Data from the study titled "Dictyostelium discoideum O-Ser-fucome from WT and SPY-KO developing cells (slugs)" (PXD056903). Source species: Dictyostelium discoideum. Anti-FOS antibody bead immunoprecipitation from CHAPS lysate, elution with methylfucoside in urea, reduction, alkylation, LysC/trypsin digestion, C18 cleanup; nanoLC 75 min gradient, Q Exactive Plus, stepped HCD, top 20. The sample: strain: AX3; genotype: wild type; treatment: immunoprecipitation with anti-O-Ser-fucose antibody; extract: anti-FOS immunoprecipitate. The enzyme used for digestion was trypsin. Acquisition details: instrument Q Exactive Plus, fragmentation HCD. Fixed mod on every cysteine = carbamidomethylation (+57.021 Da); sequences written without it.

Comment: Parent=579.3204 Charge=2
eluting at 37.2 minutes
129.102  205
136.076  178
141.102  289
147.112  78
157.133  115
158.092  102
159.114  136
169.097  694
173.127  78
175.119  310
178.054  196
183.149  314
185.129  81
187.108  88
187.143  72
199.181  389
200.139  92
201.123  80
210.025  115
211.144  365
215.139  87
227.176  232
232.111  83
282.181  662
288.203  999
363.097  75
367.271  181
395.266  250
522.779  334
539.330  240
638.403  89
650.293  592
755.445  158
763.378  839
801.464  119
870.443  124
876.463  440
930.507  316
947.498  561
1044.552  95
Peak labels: y(2) = 288.203; y(6) = 763.378; internal PA = 169.097; b(3) = 282.181; y(5) = 650.293; y(8) = 947.498; y(7) = 876.463; internal II-CO = 199.181; b(2) = 211.144; y(9)++ = 522.779; a(2) = 183.149; y(1) = 175.119; internal PA-CO = 141.102; b(4) = 395.266; internal II = 227.176; a(4) = 367.271; b(8) = 870.443; internal AI-CO = 157.133; y(1)-NH3 = 158.092; y(9) = 1044.552; internal AI = 185.129; internal IS = 201.123; internal IS-CO = 173.127; internal SCD = 363.097
Leading candidate: LPAIISCDLR
Confidence in the match: very strong, 99%
Modifications: only the fixed ones; Elemental formula: C50H88N14O15S; Theoretical neutral mass: 1156.6274 Da; Precursor mass error: -1.0 ppm; Matched intensity: 78%; Bonds covered: 7 of 9; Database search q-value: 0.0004; From protein: Electron transfer flavoprotein subunit beta (etfb, Q54YZ4); Position in protein: 172-181